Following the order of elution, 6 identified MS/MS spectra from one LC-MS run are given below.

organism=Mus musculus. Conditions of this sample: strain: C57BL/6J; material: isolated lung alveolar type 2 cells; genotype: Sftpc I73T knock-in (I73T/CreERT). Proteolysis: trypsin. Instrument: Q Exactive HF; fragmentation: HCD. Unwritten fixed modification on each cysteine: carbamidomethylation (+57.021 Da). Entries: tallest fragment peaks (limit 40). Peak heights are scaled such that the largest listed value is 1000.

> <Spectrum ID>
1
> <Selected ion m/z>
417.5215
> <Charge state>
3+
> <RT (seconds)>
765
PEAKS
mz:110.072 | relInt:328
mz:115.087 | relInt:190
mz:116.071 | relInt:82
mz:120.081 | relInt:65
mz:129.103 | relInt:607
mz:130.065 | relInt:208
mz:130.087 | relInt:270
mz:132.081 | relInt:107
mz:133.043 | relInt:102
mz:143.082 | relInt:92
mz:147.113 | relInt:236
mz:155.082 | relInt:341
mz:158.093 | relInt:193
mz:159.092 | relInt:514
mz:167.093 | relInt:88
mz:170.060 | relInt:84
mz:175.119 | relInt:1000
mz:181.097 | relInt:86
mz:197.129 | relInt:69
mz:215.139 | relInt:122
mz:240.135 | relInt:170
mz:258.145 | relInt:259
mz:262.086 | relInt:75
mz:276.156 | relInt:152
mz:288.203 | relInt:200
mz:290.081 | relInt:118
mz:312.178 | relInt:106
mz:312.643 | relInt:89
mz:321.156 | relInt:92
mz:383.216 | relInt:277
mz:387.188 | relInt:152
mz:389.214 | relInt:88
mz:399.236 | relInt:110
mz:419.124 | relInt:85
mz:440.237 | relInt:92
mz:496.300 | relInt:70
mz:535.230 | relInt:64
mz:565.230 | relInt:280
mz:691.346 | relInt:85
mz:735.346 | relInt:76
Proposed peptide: KENQWCEEK - 99%
Chemical formula: C52H79N15O19S
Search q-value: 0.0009
Labelled peaks: y1-H2O (129.103); imm W (159.092); y4 (565.230); y1-NH3 (130.087); b2 (258.145); y1 (147.113); b2-H2O (240.135); y2 (276.156); y3-H2O (387.188); imm C(cam) (133.043); internal-CEE (419.124)

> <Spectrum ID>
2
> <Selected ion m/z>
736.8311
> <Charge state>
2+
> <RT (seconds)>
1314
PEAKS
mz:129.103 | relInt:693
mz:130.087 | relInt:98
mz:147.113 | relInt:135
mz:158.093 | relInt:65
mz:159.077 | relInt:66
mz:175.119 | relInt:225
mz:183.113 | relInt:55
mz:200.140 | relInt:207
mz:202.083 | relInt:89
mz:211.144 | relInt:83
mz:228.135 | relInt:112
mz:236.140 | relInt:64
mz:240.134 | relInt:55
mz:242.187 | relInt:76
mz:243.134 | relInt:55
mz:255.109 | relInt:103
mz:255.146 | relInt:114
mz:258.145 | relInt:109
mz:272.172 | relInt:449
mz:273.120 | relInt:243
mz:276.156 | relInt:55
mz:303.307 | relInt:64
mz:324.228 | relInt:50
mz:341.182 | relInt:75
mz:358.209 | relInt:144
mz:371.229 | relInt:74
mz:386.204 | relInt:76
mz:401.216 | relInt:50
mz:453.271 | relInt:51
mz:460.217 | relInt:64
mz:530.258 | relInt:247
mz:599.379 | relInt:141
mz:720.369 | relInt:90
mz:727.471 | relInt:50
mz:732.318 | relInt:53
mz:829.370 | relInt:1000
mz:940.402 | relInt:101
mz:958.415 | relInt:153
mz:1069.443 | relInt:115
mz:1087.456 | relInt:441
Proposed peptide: ASNIEEPSDEEPR - 99%
Chemical formula: C59H93N17O27
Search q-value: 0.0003
Labelled peaks: y7 (829.370); y2 (272.172); y9 (1087.456); y4 (530.258); b3 (273.120); y1 (175.119); internal-NI-CO (200.140); y8 (958.415); a4 (358.209); y9-H2O (1069.443); y2-NH3 (255.146); internal-NI (228.135); b3-H2O (255.109); y8-H2O (940.402); internal-SN (202.083); b4 (386.204); b2 (159.077); y1-NH3 (158.093); internal-IE (243.134); y6 (732.318); y3 (401.216)

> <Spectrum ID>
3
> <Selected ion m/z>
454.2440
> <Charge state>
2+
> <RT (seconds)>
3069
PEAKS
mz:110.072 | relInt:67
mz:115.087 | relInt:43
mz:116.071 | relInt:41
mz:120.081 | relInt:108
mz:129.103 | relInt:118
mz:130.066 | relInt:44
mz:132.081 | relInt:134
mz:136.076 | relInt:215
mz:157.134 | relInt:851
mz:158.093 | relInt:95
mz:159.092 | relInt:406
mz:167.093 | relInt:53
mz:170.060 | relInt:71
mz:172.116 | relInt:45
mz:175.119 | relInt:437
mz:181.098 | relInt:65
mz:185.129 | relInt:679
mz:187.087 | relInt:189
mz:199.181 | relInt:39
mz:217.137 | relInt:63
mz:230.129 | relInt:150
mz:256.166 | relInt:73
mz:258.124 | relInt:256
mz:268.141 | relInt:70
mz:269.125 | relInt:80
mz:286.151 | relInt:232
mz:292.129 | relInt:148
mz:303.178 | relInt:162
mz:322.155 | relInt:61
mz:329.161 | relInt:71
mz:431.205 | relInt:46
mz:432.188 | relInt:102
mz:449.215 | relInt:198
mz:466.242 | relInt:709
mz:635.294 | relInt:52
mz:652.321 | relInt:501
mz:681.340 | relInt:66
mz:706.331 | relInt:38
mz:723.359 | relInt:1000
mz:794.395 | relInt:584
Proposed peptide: LAAWYQR - 99%
Chemical formula: C43H62N12O10
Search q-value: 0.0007
Labelled peaks: y5 (723.359); a2 (157.134); y3 (466.242); b2 (185.129); y6 (794.395); y4 (652.321); y1 (175.119); imm W (159.092); internal-AW (258.124); y2-NH3 (286.151); imm Y (136.076); y3-NH3 (449.215); y2 (303.178); internal-AW-CO (230.129); internal-YQ (292.129); y1-NH3 (158.093); b3 (256.166); internal-AAW (329.161); y4-NH3 (635.294); y5-NH3 (706.331)

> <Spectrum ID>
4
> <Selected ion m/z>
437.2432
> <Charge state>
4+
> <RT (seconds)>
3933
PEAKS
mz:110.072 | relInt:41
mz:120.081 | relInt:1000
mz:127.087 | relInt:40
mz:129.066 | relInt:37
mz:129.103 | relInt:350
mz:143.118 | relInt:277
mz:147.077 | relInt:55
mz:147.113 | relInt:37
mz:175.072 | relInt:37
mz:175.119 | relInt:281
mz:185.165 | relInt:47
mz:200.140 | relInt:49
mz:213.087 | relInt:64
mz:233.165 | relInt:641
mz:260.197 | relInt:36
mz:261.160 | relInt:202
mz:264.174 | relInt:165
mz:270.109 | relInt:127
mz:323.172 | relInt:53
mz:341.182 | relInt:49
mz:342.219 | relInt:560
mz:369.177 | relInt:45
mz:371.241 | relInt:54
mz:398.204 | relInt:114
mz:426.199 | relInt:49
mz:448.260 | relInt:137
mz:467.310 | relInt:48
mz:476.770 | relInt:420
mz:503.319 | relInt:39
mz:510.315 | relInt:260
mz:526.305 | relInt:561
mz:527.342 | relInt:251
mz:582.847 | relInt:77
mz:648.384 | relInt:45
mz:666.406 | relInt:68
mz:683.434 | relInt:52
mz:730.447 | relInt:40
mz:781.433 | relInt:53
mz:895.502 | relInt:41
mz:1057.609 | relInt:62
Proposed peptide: GLSSDTKPMVNLDKLK - 90%
Chemical formula: C75H132N20O25S
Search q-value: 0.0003
Labelled peaks: y1-H2O (129.103); a2 (143.118); y9 (1057.609); y6 (730.447); y4 (503.319); y1 (147.113); y2 (260.197)

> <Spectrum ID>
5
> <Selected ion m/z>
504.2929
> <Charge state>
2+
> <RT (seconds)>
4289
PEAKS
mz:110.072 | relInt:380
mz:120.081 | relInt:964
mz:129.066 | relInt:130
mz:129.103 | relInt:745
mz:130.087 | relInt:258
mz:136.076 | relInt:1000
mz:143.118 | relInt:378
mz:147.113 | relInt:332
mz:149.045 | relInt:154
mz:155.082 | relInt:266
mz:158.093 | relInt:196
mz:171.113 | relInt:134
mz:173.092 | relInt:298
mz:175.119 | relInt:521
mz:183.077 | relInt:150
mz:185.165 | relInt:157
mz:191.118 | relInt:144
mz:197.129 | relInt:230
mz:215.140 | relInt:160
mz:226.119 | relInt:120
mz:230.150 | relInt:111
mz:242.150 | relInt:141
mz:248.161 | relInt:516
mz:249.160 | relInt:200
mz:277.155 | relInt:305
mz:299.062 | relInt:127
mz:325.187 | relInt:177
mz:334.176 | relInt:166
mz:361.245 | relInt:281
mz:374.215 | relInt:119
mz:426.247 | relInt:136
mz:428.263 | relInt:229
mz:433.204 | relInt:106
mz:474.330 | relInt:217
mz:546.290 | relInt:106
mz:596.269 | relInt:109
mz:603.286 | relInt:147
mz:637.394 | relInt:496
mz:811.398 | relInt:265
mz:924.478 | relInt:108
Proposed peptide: EAAVYLLTK - 99%
Chemical formula: C47H78N10O14
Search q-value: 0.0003
Labelled peaks: imm Y (136.076); y1-H2O (129.103); y2 (248.161); y5 (637.394); y1 (147.113); a2 (173.092); y3 (361.245); y1-NH3 (130.087); y4 (474.330); internal-AVY (334.176); b2-H2O (183.077); internal-AAV (242.150); y2-H2O (230.150)

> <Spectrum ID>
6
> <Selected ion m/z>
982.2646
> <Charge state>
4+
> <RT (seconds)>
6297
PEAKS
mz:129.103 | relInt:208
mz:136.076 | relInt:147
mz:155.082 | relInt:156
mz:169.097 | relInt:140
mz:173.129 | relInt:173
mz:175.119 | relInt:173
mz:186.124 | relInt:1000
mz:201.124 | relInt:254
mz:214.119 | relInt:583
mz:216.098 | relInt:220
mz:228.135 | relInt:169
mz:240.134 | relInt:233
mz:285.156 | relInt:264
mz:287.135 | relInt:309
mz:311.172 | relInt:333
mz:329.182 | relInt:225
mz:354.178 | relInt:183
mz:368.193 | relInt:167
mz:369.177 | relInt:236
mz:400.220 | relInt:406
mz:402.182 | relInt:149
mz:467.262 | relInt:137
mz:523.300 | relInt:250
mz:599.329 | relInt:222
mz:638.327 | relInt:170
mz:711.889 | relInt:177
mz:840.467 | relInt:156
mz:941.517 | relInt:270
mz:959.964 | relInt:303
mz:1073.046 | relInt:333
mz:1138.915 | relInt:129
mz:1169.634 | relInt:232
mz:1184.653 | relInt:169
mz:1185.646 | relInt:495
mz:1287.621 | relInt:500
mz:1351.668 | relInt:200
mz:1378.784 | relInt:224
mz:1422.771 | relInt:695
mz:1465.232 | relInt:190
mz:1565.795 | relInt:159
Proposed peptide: LSQALGNITVVQKGEQDLISNGQQVLVCNQEGSSRR - 90%
Chemical formula: C162H277N53O58S
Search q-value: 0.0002
Labelled peaks: y23 2+ (1287.621); b4 (400.220); b3-H2O (311.172); y19 2+ (1073.046); internal-SQA (287.135); y17 2+ (959.964); internal-LGN (285.156); b2 (201.124); b3 (329.182); y24 2+ (1351.668); y26 2+ (1465.232); y1 (175.119); a2 (173.129); y4 3+ (169.097)